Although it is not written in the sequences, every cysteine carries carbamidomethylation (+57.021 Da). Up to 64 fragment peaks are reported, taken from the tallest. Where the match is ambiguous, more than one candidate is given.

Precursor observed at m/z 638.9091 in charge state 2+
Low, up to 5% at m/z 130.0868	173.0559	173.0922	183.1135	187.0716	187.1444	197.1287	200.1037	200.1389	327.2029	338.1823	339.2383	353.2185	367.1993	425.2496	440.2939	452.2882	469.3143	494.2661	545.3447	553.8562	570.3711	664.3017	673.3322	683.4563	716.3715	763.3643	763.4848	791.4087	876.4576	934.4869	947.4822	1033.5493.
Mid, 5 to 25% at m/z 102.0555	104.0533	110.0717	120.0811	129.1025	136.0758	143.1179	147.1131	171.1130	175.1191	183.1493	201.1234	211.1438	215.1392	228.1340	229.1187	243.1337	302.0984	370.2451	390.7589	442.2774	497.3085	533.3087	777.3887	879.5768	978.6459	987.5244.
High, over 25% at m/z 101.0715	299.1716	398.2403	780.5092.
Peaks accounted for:
ion	m/z
y1 +R	175.1191
y4 +PGL	442.2774
y5 +K	570.3711
y6 +L	683.4563
y7 +P	780.5092
y7^2	390.7589
y8 +V	879.5768
y8^2	440.2939
y9 +V	978.6459
y10^2 +Q	553.8562
b2 +GL	171.1130
b3 +Q	299.1716
b4 +V	398.2403
b5 +V	497.3085
y4-NH3	425.2496
y7-NH3	763.4848
y10-NH3^2	545.3447
a2	143.1179
a4	370.2451
a5	469.3143
int. PL-CO	183.1493
int. VP	197.1287
int. QV-CO	200.1389
int. PL	211.1438
int. QV	228.1340
int. QVV	327.2029
int. PLK	339.2383
Q immonium	101.0715
Shortlist: {"GLQVVPLKPGLR": 0.99}
Elemental formula: C59H105N17O14 | Monoisotopic mass: 1275.8027 Da | Share of listed intensity explained: 67% | Cleavages seen: 8 of 11 | Source protein: Discoidin domain-containing protein (MXAN_4911, Q1D2Q5)

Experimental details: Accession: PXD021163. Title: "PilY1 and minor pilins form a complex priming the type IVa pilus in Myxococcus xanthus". Sample source (organism): Myxococcus xanthus DK 1622. Experimental condition: strain: DK1622 derivative. Proteins were proteolysed with trypsin. Instrument of acquisition: Q Exactive.